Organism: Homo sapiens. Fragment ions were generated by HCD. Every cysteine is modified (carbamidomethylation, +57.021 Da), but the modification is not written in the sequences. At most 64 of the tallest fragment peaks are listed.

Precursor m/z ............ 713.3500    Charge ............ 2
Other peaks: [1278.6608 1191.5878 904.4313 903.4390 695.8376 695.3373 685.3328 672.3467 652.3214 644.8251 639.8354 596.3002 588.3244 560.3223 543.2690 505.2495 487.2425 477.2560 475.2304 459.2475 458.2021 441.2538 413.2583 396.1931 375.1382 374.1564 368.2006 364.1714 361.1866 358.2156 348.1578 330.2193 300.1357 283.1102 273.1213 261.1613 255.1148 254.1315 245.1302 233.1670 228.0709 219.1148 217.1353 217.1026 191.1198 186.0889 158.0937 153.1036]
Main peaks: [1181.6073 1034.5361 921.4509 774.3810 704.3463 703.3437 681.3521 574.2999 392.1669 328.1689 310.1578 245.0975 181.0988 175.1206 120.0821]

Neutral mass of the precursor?
Subtract 1.00728 from the m/z and multiply the result by 2: 1424.685 Da.

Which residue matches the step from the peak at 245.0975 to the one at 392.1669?
Here the gap is 147.0694, a match for phenylalanine (F) with its residue mass of 147.0684.

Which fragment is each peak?
y1 at 175.1206; y3 at 361.1866; y4 at 475.2304; y5 at 574.2999; y6 at 703.3437; y7 at 774.3810; y8 at 921.4509; y9 at 1034.5361; y10 at 1181.6073; y11 at 1278.6608; y11 2+ at 639.8354; b2 at 245.0975; b3 at 392.1669; b4 at 505.2495; b5 at 652.3214; y1-NH3 at 158.0937; y2-NH3 at 273.1213; y4-NH3 at 458.2021; y6-H2O at 685.3328; y8-H2O at 903.4390; y8-NH3 at 904.4313; b2-CH4SO at 181.0988; b3-CH4SO at 328.1689; b3-H2O at 374.1564; b4-CH4SO at 441.2538; b4-H2O at 487.2425; b5-CH4SO at 588.3244; a2 at 217.1026; a3 at 364.1714; a4 at 477.2560; p-CH4SO 2+ at 681.3521; p-H2O 2+ at 704.3463; int. NA at 186.0889; int. FA-CO at 191.1198; int. PF-CO at 217.1353; int. FA at 219.1148; int. FI-CO at 233.1670; int. PF at 245.1302; int. FI at 261.1613; int. FAE at 348.1578; int. PFI at 358.2156; imm. F at 120.0821

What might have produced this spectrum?
M[+15.9949]PFIFAEVNADR (high, 99%)

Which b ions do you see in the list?
b2, b3, b4 and b5.

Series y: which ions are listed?
y1, y3, y4, y5, y6, y7, y8, y9, y10 and y11.

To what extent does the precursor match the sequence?
Expected m/z 713.3452; deviation +6.7 ppm.

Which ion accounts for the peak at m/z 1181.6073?
Ion y10 is the peak at m/z 1181.6073: the last 10 residues (FIFAEVNADR), charge 1+.